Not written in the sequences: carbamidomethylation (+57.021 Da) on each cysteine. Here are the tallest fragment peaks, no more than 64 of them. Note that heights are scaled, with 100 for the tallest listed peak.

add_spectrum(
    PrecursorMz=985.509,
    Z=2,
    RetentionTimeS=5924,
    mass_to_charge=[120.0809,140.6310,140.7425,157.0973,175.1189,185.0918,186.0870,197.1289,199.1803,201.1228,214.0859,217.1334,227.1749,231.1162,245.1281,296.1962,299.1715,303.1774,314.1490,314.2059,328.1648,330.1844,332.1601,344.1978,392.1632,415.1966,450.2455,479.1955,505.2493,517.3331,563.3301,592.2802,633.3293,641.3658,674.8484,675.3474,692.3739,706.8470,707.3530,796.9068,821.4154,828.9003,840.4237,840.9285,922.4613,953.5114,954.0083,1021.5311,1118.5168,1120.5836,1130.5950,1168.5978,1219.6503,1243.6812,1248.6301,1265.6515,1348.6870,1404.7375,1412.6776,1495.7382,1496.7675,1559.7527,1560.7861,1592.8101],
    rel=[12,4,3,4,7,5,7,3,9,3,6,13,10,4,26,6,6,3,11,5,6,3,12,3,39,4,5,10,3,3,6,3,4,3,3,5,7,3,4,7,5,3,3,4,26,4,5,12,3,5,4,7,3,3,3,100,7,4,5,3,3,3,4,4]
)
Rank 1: LLSPFM[Oxidation]PFVTEELFQR
Confidence: 99%
Other contenders: none
Formula: C93H140N20O25S
Monoisotopic mass: 1969.0019 Da
Matched intensity: 81%
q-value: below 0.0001
Precursor neutral mass: 1969.003 Da
Peak labels: 120.0809 imm F, 157.0973 SP-CO internal, 175.1189 y1, 185.0918 SP internal, 199.1803 a2, 201.1228 LS internal, 217.1334 PF-CO internal, 227.1749 b2, 245.1281 PF internal, 296.1962 b3-H2O, 303.1774 y2, 314.1490 SPF-H2O internal, 314.2059 b3, 332.1601 SPF internal, 344.1978 PFV internal, 392.1632 PFM[Oxidation] internal, 450.2455 y3, 479.1955 SPFM[Oxidation] internal, 563.3301 y4, 633.3293 y10^2, 641.3658 b6-CH4SO, 674.8484 y11-CH4SO^2, 675.3474 y5-NH3, 692.3739 y5, 706.8470 y11^2, 707.3530 y11^2+i, 796.9068 y13-CH4SO^2, 821.4154 y6, 828.9003 y13^2, 922.4613 y7, 953.5114 parent-CH4SO^2, 954.0083 parent-CH4SO^2+i, 1021.5311 y8, 1168.5978 y9, 1248.6301 y10-NH3, 1265.6515 y10, 1348.6870 y11-CH4SO, 1412.6776 y11, 1559.7527 y12, 1592.8101 y13-CH4SO

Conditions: Sample origin: Homo sapiens. Sample conditions: strain: VCaP; material: prostate cancer cell line. The digest was prepared with trypsin. Fragmentation by HCD; spectra measured on Q Exactive Plus.